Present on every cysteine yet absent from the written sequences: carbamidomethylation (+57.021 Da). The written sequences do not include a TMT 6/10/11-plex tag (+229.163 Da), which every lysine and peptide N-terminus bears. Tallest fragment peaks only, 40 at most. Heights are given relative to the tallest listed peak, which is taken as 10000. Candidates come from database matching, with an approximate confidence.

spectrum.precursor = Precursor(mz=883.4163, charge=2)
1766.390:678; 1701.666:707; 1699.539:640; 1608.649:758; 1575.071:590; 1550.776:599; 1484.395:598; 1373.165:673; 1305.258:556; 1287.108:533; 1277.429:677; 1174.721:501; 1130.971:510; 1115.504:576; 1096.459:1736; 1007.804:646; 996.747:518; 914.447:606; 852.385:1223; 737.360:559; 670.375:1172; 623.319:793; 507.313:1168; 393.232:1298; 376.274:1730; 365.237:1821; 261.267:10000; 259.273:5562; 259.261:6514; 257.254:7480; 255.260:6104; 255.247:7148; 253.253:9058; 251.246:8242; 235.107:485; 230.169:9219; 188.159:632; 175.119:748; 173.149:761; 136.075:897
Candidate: YTENDEDYMK, probability 0.90
Theoretical neutral mass: 1764.8282 Da; Explained intensity: 23%; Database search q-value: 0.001
Explained peaks: 230.17 (intact tag), 365.24 (a1), 1096.46 (b7), 376.27 (y1), 393.23 (b1), 852.39 (b5), 670.38 (y3), 507.31 (y2), 136.08 (imm. Y), 623.32 (b3), 914.45 (y5), 737.36 (b4)

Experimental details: Origin (species): Mytilus galloprovincialis. The sample: material: oocytes; multiplexed conditions: seawater control, DMSO 1.5 M, ethylene glycol 1.5 M, each cryoprotectant with flash freezing or monitored slow freezing; fraction: 1. Digestion of the proteins employed trypsin. Run on LTQ Orbitrap Elite.